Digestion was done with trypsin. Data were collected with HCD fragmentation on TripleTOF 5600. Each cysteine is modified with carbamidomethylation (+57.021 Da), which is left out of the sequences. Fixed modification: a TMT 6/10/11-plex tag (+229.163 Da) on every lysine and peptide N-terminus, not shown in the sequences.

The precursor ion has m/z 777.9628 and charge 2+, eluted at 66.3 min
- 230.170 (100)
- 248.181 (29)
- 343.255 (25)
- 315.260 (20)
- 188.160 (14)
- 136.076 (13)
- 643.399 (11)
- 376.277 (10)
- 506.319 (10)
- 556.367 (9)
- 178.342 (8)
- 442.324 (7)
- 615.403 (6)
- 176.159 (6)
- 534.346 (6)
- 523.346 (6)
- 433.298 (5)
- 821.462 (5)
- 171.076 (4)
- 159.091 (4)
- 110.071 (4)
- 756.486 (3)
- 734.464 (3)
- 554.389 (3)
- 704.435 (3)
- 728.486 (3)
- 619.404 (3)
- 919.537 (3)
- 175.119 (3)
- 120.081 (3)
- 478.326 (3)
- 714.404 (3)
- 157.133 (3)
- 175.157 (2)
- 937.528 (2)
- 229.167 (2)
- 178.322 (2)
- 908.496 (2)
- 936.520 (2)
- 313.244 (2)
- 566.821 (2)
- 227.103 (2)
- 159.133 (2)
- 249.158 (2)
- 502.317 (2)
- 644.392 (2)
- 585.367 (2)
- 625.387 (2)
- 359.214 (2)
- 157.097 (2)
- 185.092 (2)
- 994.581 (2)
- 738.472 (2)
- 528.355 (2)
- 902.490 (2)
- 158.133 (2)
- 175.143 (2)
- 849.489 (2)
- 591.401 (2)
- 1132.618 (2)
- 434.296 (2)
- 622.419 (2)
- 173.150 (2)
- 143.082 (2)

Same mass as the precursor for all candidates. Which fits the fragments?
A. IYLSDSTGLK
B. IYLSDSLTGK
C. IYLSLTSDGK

Best fit: B
Matching b and y ions: 9 for A, 11 for B and 7 for C.

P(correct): 0.99
Ion assignments: 136.076: immonium Y; 230.170: cleaved tag; 315.260: a1; 343.255: b1; 376.277: y1; 433.298: y2; 478.326: a2; 506.319: b2; 534.346: y3; 619.404: b3; 734.464: y5; 821.462: b5; 849.489: y6; 908.496: b6; 936.520: y7; 937.528: y7 13C